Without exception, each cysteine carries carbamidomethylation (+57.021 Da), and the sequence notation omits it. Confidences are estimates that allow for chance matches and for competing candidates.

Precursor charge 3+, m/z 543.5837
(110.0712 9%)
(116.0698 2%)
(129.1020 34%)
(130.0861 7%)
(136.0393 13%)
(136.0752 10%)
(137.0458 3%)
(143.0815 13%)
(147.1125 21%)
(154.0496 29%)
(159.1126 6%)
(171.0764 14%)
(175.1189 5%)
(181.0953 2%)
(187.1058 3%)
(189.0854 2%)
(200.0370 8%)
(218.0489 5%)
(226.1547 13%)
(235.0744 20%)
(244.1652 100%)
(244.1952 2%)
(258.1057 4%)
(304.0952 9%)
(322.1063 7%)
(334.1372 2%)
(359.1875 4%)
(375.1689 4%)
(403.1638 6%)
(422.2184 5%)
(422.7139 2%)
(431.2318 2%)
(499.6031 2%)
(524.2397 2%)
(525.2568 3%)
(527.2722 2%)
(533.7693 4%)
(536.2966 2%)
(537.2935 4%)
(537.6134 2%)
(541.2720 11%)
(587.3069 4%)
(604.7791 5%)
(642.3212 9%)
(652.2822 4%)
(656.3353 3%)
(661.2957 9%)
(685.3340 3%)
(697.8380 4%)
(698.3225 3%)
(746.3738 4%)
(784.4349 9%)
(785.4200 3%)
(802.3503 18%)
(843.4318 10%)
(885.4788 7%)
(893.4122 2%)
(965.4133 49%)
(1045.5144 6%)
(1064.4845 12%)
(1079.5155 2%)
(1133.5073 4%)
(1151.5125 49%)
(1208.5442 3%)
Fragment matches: 147.1125 y1 | 244.1652 y2 | 359.1875 y3 | 784.4349 y7 | 885.4788 y8 | 1045.5144 y9 | 697.8380 y12²⁺ | 235.0744 b2 | 322.1063 b3 | 129.1020 y1-H2O | 130.0861 y1-NH3 | 226.1547 y2-H2O | 171.0764 b2-CH4SO | 258.1057 b3-CH4SO | 304.0952 b3-H2O | 403.1638 b4-H2O | 541.2720 internal-PTRAD | 136.0752 immonium Y
Rank 1: SM(ox)SVYCTPTRADPK
Reliability: 99%
PTMs: oxidation on M2 | Formula: C67H109N19O24S2 | Intensity explained: 46% | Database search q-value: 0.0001 | Taxon: Mus musculus | Residues the ladder does not order: S1-M2, V4-Y5, P8-A11

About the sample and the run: Species listed for the study: Homo sapiens and Mus musculus. Recorded for this sample: strain: C57BL/6; material: cerebellum; genotype: wild type; extract: whole tissue lysate (8 M urea); method: Orbitrap Exploris 480. The peptides result from digestion with trypsin. Fragmentation was carried out by HCD.